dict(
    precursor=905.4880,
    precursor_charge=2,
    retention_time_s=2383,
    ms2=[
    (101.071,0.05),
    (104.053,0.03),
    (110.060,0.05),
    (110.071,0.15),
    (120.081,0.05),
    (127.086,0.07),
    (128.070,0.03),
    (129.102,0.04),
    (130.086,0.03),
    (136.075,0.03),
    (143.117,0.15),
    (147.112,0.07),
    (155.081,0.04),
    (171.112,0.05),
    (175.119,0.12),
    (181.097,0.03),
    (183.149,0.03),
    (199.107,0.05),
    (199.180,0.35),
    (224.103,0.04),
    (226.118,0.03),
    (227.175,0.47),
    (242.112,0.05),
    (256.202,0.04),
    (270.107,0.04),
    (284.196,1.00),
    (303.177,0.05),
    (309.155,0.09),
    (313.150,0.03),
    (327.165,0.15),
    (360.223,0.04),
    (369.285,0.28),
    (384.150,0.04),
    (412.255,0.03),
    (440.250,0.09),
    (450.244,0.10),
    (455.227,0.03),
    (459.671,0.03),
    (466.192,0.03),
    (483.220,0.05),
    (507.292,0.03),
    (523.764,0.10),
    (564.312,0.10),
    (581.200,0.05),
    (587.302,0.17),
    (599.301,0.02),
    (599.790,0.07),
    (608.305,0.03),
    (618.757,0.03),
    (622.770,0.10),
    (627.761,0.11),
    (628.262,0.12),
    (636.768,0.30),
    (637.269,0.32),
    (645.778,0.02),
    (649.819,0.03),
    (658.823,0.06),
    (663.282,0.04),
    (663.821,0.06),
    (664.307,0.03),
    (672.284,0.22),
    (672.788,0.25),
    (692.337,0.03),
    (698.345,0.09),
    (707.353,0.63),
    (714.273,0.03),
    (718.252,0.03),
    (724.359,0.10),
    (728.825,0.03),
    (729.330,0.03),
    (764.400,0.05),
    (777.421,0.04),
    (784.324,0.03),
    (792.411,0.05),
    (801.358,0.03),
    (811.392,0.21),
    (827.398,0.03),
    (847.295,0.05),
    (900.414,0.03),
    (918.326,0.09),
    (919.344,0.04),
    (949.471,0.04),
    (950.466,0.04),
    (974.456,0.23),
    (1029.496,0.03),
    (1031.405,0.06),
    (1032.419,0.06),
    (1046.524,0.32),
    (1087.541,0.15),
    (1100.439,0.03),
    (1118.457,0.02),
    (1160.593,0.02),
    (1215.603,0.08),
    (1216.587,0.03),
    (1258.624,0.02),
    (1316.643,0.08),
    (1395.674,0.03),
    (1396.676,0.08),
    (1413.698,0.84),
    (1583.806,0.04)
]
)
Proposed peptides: {"ILGIPTQLYSHHFQR": "firm"}
Modifications: none
Formula: C84H128N24O21
Calculated mass: 1808.9686 Da
Mass error: -3.9 ppm
Explained intensity: 59%
Cleavages seen: 13 of 14
Protein: Pre-mRNA-processing factor 39 (PRPF39, Q86UA1)
Position in protein: 232-246
Protein's organism: Homo sapiens
Observed mass: 1808.961 Da
Peak assignments: 101.071 = imm Q | 110.071 = imm H | 120.081 = imm F | 136.075 = imm Y | 143.117 = int LG-CO | 171.112 = int LG | 175.119 = y1 | 181.097 = int PT-H2O | 199.107 = int PT | 199.180 = a2 | 227.175 = b2 | 256.202 = a3 | 284.196 = b3 | 303.177 = y2 | 309.155 = int PTQ-H2O | 327.165 = int PTQ | 440.250 = int IPTQ | 450.244 = y3 | 587.302 = y4 | 599.301 = y9-H2O++ | 599.790 = y9-NH3++ | 608.305 = y9++ | 649.819 = y10-H2O++ | 658.823 = y10++ | 698.345 = y11-H2O++ | 707.353 = y11++ | 724.359 = y5 | 792.411 = y13++ | 811.392 = y6 | 974.456 = y7 | 1087.541 = y8 | 1215.603 = y9 | 1316.643 = y10 | 1396.676 = y11-NH3 | 1413.698 = y11 | 1583.806 = y13

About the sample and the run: Sample species: Homo sapiens. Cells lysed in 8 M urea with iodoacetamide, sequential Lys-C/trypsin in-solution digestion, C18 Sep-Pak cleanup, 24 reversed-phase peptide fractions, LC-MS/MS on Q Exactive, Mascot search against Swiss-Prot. Sample conditions: run type: fraction series; strain: HCCLM3; material: cells; health: hepatocellular carcinoma; method: Q Exactive, data-dependent LC-MS/MS. Fragmentation | HCD.